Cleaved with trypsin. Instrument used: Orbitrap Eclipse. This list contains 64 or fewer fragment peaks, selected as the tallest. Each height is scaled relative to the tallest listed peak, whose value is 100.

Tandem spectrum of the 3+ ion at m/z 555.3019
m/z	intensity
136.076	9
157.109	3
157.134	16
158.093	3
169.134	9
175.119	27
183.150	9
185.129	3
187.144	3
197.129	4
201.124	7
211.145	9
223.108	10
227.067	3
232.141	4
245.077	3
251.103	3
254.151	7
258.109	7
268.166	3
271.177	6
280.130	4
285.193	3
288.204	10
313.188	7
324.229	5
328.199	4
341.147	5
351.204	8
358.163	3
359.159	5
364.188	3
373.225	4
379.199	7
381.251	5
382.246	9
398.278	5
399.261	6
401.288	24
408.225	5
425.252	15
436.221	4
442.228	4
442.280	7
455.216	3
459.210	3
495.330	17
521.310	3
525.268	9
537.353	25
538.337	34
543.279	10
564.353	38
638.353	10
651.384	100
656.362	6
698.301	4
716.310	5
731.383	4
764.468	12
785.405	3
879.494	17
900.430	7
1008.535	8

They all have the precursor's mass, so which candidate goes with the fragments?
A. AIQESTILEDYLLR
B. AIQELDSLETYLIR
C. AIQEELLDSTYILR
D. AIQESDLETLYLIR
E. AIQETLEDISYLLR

Candidate E.

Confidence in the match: very high, 99%
Labelled peaks:
* 136.08 = Y immonium
* 157.11 = y1-H2O
* 157.13 = a2
* 158.09 = y1-NH3
* 175.12 = y1
* 185.13 = b2
* 201.12 = IS internal
* 223.11 = SY-CO internal
* 227.07 = ED-H2O internal
* 245.08 = ED internal
* 251.10 = SY internal
* 258.11 = QE internal
* 271.18 = y2-NH3
* 285.19 = a3
* 288.20 = y2
* 313.19 = b3
* 341.15 = QET-H2O internal
* 358.16 = LED internal
* 359.16 = QET internal
* 364.19 = ISY internal
* 401.29 = y3
* 442.23 = b4
* 459.21 = TLED internal
* 525.27 = b5-H2O
* 543.28 = b5
* 564.35 = y4
* 638.35 = b6-H2O
* 651.38 = y5
* 656.36 = b6
* 731.38 = y12-H2O²⁺
* 764.47 = y6
* 785.41 = b7
* 879.49 = y7
* 900.43 = b8
* 1008.54 = y8